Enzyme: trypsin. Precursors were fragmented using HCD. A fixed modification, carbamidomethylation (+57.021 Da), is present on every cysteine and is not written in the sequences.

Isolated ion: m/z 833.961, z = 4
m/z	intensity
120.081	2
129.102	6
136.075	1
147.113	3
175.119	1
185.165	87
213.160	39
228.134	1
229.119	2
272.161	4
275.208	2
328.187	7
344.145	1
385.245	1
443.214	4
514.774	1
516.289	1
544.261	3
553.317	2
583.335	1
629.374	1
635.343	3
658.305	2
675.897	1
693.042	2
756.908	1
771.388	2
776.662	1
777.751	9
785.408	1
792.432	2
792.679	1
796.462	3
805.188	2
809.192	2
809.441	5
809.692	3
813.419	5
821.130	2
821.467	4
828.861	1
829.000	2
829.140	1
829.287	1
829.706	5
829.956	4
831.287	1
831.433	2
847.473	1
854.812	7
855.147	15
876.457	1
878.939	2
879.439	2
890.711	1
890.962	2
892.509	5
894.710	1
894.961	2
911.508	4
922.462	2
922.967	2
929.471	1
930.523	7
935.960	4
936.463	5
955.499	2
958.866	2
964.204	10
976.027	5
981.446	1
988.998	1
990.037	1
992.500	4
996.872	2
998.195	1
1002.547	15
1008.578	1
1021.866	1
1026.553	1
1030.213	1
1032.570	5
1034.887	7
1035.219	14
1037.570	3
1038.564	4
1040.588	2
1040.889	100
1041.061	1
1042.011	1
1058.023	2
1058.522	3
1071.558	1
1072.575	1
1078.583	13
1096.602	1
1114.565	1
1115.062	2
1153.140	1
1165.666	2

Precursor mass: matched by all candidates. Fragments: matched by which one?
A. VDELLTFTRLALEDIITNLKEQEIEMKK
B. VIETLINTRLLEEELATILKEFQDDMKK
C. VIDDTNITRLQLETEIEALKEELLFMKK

Best fit: C

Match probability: 99%
Peak labels:
mz,ion
147.11,y_1
275.21,y_2
553.32,y_4
1037.57,y_8
1165.67,y_9
583.34,y_9++
796.46,y_13++
911.51,y_15++
976.03,y_16++
1032.57,y_17++
1096.60,y_18++
1153.14,y_19++
821.13,y_20+++
854.81,y_21+++
892.51,y_22+++
930.52,y_23+++
964.20,y_24+++
1002.55,y_25+++
1040.89,y_26+++
1078.58,y_27+++
809.19,y_27++++
213.16,b_2
328.19,b_3
443.21,b_4
544.26,b_5
658.31,b_6
771.39,b_7
514.77,b_9++
635.34,b_11++
129.10,y_1-H2O
185.17,a_2
829.71,prec-NH3++++
228.13,NI internal
229.12,ID internal
344.15,IDD internal
120.08,immonium F
809.44,y_27++++ iso1
809.69,y_27++++ iso2
821.47,y_20+++ iso1
829.96,prec-NH3++++ iso1
855.15,y_21+++ iso1